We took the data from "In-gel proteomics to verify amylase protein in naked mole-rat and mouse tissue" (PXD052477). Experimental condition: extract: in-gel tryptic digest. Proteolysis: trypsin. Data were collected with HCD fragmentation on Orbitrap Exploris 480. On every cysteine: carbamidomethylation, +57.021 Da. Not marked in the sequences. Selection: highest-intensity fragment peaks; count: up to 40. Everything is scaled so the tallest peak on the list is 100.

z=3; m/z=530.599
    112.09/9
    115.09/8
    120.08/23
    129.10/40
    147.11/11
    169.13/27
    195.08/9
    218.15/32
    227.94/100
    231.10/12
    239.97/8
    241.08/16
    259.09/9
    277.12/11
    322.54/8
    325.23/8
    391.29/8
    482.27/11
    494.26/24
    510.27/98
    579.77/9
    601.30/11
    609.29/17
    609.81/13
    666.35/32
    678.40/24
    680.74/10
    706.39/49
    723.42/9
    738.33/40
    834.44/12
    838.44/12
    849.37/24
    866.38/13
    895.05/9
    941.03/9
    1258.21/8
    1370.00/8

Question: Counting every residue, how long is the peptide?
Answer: 13 residues in total.

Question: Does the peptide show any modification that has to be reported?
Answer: The answer is no.

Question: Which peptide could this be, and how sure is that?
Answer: EELRPVQEDFEAK
Est. probability: 99%
Other possibilities: none

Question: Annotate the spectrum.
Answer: y1 147.11, y2 218.15, y4 494.26, y5 609.29, y6 738.33, y10^2 609.81, y11^2 666.35, b2 259.09, y1-18 129.10, y7-17 849.37, y10-17^2 601.30, b2-18 241.08, b4-18 510.27, b6-18 706.39, b7-18 834.44, a2 231.10, immonium R-17 112.09, immonium F 120.08

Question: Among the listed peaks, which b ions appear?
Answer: b2.

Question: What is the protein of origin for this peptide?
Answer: Bridging integrator 3 (GW7_20737, G5B9R1, Heterocephalus glaber), residues 190 to 202; it is shared, with other genes numbering 1.

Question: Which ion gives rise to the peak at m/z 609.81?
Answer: The signal at m/z 609.81 is annotated y10^2: the last 10 residues (RPVQEDFEAK), charge 2+.